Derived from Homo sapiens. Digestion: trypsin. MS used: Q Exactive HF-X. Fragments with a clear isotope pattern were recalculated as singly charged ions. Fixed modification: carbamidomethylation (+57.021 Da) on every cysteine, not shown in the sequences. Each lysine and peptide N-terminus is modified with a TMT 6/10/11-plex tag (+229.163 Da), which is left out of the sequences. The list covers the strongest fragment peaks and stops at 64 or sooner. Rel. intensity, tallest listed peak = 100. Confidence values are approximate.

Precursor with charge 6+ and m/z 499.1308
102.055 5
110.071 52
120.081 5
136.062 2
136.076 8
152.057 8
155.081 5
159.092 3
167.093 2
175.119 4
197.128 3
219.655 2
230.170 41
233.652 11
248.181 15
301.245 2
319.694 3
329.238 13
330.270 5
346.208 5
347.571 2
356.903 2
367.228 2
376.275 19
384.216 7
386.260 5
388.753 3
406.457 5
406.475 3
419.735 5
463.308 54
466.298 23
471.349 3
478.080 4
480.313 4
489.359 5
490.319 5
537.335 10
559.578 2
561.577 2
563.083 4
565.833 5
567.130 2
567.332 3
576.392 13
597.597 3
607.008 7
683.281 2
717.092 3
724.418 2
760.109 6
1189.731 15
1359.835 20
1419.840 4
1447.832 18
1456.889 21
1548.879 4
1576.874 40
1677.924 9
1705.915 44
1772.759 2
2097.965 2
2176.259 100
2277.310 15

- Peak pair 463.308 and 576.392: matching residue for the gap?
  A gap of 113.084 fits leucine or isoleucine (L/I), residue mass 113.084.

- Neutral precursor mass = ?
  2988.741 Da, found by subtracting 1.00728 from the m/z and multiplying the difference by 6.

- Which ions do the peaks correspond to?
  102.06	imm E
110.07	imm H
136.08	imm Y
230.17	intact tag
233.65	b2-NH3 2+
356.90	b5 3+
376.28	y1
463.31	y2
466.30	b2-NH3
471.35	LK internal
576.39	y3
607.01	b11 3+
724.42	b8 2+
1419.84	a8
1447.83	b8
1548.88	a9
1576.87	b9
1677.92	a10
1705.92	b10
2176.26	b12
2277.31	b13

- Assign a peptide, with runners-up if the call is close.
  {"RPKVEYSEEELKTHISK": "99%"}